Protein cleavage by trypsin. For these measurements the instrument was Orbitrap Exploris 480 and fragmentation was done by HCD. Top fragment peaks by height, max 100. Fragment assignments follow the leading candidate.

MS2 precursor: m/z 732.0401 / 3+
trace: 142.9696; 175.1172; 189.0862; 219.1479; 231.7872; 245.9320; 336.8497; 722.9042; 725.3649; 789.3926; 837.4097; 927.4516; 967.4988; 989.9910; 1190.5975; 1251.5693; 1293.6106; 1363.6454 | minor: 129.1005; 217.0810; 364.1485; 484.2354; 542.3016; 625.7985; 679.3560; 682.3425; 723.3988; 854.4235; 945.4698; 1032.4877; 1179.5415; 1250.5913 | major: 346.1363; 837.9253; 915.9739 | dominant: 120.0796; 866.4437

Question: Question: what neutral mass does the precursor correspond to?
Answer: First m/z − 1.00728, then × 3: 2193.098 Da.

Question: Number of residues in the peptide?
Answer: Peptide length = 21 residues.

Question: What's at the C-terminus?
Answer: R, that is, arginine.

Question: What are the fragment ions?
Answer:
* 120.0796 = F immonium
* 175.1172 = y1
* 189.0862 = a2
* 217.0810 = b2
* 346.1363 = b3-H2O
* 364.1485 = b3
* 542.3016 = y6
* 625.7985 = y12++
* 679.3560 = y7
* 682.3425 = y13++
* 837.9253 = y16++
* 866.4437 = y17++
* 915.9739 = y18++
* 927.4516 = y9-H2O
* 945.4698 = y9
* 1032.4877 = y10
* 1179.5415 = y11
* 1250.5913 = y12

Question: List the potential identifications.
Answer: DTFVGPTLIAFSHEHPGAAAR
How sure: 0.99

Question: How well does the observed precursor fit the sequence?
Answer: Theoretical m/z 732.0395; mass error +0.8 ppm.